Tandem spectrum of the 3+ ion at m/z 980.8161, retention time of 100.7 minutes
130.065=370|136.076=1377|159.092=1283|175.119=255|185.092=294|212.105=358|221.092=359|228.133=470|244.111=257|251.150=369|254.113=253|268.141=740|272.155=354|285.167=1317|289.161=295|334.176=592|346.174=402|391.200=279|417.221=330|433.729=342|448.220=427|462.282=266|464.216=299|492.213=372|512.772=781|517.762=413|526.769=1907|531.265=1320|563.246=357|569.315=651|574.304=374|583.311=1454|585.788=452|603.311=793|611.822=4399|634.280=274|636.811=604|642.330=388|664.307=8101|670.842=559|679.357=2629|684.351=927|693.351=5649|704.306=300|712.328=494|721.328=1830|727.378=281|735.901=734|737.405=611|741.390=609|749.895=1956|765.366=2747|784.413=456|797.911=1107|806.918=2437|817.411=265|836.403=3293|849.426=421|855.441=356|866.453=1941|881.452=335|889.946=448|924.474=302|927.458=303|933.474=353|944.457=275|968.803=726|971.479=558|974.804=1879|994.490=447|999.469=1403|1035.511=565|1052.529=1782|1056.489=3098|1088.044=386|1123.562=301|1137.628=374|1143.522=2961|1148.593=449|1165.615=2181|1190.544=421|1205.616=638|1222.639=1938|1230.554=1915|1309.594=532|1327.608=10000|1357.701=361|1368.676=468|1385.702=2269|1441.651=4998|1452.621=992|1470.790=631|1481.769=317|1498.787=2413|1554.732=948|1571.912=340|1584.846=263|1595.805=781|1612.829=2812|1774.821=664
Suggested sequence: none found
Measured neutral mass: 2939.426 Da

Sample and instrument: The protease used was trypsin. Measured on LTQ Orbitrap Elite.